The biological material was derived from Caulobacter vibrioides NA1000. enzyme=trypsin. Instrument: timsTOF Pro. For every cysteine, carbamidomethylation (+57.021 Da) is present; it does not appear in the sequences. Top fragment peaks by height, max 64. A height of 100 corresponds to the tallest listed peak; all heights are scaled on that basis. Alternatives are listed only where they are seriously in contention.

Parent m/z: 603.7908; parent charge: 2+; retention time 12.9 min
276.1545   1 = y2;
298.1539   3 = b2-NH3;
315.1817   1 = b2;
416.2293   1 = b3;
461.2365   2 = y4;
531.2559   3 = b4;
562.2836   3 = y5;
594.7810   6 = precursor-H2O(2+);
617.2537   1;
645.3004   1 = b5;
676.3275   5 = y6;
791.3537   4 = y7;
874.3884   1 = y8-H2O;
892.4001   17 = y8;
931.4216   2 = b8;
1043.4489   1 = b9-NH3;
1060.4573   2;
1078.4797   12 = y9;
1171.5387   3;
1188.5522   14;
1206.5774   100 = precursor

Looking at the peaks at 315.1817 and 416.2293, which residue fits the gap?
It works out to 101.0476, which fits threonine (T) (residue mass 101.0477).

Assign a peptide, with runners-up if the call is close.
KWTDNTGQEK (firm)

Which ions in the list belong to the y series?
y2, y4, y5, y6, y7, y8 and y9.

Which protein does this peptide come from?
Single-stranded DNA-binding protein (ssb, Q9A894), residues 88 to 97.

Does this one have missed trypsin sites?
Total missed: 1 (after K1).